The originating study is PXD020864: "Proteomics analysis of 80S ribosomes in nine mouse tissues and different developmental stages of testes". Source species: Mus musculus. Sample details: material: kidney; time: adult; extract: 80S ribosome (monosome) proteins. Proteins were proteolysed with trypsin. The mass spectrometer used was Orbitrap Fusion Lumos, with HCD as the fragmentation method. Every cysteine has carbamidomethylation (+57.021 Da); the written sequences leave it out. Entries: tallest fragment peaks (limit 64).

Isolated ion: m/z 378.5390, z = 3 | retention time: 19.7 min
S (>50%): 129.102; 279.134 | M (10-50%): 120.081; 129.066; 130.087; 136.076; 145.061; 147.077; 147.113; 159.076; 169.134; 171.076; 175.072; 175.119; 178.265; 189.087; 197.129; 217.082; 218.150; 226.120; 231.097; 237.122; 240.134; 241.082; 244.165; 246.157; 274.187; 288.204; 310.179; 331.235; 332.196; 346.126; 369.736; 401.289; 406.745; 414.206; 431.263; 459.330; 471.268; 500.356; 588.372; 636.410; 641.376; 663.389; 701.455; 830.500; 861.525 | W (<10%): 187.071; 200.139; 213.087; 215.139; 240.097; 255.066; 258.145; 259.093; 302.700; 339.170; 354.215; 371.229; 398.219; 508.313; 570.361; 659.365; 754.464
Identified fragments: 129.102 [y(1)-H2O]; 130.087 [y(1)-NH3]; 147.077 [a(2)]; 147.113 [y(1)]; 175.072 [b(2)]; 200.139 [y(2)-H2O]; 218.150 [y(2)]; 331.235 [y(3)]; 346.126 [internal SEE]; 371.229 [internal IEK]; 406.745 [y(7)-H2O^2]; 459.330 [y(4)]; 471.268 [y(8)-H2O^2]; 570.361 [y(5)-H2O]; 588.372 [y(5)]; 701.455 [y(6)]; 830.500 [y(7)]
Leading candidate: SSEEIEKLAK, probability 99%
Elemental formula: C48H84N12O19
Theoretical neutral mass: 1132.5976 Da
Precursor error: -2.1 ppm
Backbone bonds with an ion: 8 of 9
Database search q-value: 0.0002
Species: Mus musculus
Neutral mass: 1132.595 Da
Order not fixed by the main ion series: none